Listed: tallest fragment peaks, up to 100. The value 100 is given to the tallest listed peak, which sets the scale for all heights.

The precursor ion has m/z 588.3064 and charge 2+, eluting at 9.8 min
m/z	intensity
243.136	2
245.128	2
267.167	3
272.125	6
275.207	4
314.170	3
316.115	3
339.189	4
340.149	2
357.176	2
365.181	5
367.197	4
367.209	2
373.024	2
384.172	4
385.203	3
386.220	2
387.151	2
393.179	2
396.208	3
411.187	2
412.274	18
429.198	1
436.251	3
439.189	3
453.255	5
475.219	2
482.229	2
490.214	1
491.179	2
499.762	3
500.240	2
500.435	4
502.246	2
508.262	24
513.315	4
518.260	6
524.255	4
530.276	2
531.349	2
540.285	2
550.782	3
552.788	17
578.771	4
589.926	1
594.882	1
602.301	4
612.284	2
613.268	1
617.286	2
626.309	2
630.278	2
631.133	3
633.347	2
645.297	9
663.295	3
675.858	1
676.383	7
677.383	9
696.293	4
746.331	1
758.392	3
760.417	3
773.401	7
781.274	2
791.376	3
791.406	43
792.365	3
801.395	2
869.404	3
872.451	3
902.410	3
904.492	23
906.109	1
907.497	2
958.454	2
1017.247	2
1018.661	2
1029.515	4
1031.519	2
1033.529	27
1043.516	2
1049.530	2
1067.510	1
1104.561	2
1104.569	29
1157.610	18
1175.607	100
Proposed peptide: AAEIDYTHKK 0.99
Molecular formula: C52H82N14O17
Theoretical neutral mass: 1174.5982 Da
Explained intensity: 67%
Organism: Brucella abortus
Measured neutral mass: 1174.598 Da
Residues whose order the peaks leave open: none
Fragment assignments:
243.136: EI internal
272.125: b(3)
275.207: y(2)
314.170: AEI internal
367.197: b(4)-H2O
367.209: THK internal
385.203: b(4)
396.208: y(6)++
412.274: y(3)
429.198: AEID internal
482.229: b(5)-H2O
500.240: b(5)
508.262: y(8)-H2O++
513.315: y(4)
530.276: YTHK internal
552.788: y(9)++
645.297: b(6)-H2O
663.295: b(6)
676.383: y(5)
746.331: b(7)-H2O
773.401: y(6)-H2O
791.406: y(6)
904.492: y(7)
1029.515: b(9)
1033.529: y(8)
1104.569: y(9)
1175.607: prec

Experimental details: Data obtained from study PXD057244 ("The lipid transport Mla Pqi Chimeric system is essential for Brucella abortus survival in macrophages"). Species sampled: Brucella abortus. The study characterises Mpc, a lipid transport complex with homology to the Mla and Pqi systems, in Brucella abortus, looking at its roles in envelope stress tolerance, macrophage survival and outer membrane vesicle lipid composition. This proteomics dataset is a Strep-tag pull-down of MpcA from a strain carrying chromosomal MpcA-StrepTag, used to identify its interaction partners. The sample: material: cell lysate; extract: Strep-tag affinity pull-down of MpcA (MagStrep XT beads). Digestion of the proteins employed trypsin. Acquisition was done on timsTOF Pro.